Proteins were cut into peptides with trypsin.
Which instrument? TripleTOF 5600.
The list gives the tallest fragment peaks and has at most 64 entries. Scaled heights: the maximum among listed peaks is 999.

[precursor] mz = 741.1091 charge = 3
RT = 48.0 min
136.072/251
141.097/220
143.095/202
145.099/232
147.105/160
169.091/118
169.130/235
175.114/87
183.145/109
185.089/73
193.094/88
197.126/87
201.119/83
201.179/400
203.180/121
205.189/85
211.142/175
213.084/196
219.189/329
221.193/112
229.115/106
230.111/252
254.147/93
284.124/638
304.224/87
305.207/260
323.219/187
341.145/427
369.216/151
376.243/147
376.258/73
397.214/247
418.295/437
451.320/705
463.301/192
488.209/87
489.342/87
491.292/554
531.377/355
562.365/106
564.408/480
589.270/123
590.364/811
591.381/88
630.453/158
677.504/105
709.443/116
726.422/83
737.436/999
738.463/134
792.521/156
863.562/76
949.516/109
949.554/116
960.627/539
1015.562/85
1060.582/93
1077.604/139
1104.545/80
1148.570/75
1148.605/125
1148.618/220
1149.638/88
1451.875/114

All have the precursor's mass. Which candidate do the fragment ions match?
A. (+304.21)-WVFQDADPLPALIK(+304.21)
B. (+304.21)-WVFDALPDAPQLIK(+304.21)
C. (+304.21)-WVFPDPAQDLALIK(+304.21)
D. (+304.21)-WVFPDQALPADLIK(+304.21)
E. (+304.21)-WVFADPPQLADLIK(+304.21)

(+304.21)-WVFPDQALPADLIK(+304.21) (D).

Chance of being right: 0.99
Peak identities:
* 737.436 = b3
* 590.364 = b2
* 451.320 = y1
* 491.292 = b1
* 960.627 = y6
* 564.408 = y2
* 341.145 = internal PDQ
* 397.214 = internal LPAD
* 463.301 = a1
* 792.521 = y4
* 1148.605 = b7
* 709.443 = a3
* 949.516 = b5
* 562.365 = a2
* 677.504 = y3
* 863.562 = y5